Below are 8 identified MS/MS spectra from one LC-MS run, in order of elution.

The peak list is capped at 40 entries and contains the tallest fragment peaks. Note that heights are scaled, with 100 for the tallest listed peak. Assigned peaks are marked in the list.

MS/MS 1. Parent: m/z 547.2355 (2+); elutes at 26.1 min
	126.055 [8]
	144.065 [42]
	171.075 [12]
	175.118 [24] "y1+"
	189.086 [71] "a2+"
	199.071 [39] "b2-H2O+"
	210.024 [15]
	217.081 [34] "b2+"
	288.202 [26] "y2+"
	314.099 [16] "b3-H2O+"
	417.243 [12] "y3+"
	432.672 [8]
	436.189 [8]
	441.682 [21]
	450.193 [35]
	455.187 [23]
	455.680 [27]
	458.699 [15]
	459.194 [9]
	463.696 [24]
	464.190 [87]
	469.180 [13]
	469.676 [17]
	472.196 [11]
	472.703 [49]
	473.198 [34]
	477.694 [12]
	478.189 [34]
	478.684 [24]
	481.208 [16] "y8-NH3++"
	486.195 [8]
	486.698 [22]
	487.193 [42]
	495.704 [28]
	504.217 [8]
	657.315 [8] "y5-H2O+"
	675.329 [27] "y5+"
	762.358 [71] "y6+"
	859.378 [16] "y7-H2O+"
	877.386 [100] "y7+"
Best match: DTDSEEEIR
Estimated confidence: fairly high, 95%

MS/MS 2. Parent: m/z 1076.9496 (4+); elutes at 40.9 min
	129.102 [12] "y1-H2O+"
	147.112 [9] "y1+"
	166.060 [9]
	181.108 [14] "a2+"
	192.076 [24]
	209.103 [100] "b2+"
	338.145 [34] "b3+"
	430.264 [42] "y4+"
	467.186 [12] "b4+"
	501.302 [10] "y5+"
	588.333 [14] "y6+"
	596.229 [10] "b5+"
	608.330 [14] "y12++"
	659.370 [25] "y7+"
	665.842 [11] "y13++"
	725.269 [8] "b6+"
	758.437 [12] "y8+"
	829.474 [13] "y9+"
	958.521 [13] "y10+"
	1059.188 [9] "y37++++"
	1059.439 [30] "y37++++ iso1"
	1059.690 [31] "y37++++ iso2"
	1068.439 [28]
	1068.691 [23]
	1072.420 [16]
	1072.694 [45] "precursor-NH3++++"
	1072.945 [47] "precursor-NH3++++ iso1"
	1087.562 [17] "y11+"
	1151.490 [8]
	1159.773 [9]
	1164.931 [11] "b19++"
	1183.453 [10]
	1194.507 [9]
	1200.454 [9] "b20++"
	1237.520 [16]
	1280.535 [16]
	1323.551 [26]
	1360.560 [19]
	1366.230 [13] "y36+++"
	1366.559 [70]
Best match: AHEEEEEEEEENRDEEEGEATTEEDDKEEAVASAPSVK
Estimated confidence: fairly high, 90%

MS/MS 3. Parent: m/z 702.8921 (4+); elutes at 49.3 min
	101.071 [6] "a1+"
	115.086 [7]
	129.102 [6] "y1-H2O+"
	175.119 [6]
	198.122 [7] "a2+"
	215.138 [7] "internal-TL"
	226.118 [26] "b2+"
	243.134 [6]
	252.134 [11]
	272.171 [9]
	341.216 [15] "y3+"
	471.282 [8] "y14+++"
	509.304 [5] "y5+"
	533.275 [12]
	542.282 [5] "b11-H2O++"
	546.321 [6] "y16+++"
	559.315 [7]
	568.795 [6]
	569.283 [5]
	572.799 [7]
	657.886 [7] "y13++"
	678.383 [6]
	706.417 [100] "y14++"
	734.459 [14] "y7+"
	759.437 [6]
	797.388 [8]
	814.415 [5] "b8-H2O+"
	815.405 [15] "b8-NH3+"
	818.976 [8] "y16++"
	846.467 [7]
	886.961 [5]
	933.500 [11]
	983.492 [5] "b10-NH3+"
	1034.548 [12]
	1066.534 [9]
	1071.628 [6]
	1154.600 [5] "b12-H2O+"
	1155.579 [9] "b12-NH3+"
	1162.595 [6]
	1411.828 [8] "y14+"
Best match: QPTLHGPTPATAPQPPVAEALPKPAPPK
Estimated confidence: fairly high, 90%
Probable co-eluting peptide: LEQTSSSLEAALR, 2+, precursor 702.87. Ions: y1+ 175.119, b2+ 243.134, y5+ 559.315, y7+ 759.437, y8+ 846.467, y9+ 933.500, y10+ 1034.548, y11+ 1162.595

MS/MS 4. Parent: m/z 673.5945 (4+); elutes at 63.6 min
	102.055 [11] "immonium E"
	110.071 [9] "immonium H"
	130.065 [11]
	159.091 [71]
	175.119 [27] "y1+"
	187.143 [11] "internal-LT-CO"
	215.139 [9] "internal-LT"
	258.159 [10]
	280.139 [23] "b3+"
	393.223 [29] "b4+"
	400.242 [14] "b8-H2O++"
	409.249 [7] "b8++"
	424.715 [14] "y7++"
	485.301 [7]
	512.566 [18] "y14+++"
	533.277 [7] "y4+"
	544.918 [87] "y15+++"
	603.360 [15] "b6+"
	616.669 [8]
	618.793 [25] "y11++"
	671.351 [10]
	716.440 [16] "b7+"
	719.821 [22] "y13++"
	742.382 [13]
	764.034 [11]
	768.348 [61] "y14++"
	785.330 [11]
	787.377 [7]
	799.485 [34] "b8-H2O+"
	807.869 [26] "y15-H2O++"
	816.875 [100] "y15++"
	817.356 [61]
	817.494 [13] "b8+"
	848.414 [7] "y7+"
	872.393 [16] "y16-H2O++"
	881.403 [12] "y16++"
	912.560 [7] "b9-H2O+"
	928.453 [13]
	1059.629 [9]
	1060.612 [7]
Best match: AAHLPLLTIEPPSDSSVDLSDRSDR
Estimated confidence: high, 99%

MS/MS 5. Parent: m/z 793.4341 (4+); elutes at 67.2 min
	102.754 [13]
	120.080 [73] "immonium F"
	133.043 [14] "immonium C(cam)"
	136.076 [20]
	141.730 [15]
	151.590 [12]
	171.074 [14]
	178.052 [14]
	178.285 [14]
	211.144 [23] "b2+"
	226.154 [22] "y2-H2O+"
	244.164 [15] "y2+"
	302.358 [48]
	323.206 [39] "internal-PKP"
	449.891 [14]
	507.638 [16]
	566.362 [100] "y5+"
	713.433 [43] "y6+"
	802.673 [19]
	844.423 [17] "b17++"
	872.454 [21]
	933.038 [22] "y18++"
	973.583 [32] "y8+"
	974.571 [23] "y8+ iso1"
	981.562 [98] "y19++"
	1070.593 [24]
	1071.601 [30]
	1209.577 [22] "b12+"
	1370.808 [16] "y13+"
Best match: IPKPSTPPGSSC[+57.0215]PPGNILGGPSVFIFPPKPK
Estimated confidence: fairly high, 90%

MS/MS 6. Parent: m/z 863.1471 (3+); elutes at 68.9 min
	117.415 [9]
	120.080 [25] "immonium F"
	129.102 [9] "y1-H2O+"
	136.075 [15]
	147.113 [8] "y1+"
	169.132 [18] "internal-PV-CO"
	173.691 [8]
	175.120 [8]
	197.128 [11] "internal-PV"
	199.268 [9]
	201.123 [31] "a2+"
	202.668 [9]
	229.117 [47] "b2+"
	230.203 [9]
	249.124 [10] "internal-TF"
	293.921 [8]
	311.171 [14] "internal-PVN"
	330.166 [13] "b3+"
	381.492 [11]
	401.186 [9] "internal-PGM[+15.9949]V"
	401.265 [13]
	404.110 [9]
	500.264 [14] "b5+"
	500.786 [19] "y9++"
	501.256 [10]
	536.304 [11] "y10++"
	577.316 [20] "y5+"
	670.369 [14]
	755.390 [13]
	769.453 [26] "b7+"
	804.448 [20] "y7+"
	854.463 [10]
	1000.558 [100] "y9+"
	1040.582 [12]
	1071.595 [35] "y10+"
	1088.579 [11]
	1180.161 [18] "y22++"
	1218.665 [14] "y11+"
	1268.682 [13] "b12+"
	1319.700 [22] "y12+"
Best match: VETGILRPGM[+15.9949]VVTFAPVNITTEVK
Estimated confidence: fairly high, 90%

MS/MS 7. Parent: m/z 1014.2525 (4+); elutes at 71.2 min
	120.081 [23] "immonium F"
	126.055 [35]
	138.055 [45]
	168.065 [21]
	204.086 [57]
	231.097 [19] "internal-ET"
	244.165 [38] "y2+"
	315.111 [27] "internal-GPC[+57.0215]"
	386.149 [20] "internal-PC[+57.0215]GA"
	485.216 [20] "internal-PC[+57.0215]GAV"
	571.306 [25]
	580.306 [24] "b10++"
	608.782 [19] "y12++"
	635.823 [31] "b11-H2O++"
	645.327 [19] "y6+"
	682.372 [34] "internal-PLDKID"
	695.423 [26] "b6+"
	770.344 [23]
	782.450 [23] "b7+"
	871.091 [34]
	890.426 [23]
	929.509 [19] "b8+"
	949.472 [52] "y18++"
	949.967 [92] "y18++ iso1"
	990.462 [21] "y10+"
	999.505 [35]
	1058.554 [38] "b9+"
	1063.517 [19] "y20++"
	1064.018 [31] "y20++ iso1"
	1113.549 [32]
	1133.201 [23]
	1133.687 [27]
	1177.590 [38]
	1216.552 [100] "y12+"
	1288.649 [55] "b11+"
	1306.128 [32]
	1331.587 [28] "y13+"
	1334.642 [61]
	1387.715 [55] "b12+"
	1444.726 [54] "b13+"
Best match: SQRPLLSFETEVGPC[+57.0215]GAVEVPLDKIDPEGSNSGGTWPK
Estimated confidence: fairly high, 90%

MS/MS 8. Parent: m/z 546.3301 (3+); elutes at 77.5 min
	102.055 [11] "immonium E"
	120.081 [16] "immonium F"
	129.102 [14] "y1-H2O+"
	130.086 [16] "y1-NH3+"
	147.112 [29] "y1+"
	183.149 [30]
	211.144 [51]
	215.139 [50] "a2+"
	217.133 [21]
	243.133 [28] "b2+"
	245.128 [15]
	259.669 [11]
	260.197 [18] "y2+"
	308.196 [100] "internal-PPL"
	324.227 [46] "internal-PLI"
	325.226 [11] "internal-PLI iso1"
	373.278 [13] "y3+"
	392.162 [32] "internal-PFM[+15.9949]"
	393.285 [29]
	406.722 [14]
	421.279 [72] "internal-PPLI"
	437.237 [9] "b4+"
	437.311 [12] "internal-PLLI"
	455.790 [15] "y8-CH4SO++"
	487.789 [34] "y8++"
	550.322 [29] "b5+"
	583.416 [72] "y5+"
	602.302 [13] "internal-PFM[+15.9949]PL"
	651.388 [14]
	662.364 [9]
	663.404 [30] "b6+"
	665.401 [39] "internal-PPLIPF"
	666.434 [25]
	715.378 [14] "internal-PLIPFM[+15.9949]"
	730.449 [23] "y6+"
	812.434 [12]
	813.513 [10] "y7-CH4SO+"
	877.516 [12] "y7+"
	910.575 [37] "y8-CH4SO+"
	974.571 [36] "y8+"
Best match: LEPPLIPFM[+15.9949]PLLIK
Estimated confidence: high, 99%

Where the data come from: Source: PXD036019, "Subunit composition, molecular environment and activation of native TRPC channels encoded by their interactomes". The study covers Mus musculus and Rattus norvegicus. The study characterises the subunit composition and interactomes of native TRPC channel complexes in rodent brain by affinity purification of solubilised plasma membrane fractions with TRPC isoform-specific antibodies, followed by LC-MS/MS. Purifications from rat and mouse brain use different detergents, and purifications from TRPC knockout mouse brains serve as specificity controls. Digestion enzyme: trypsin.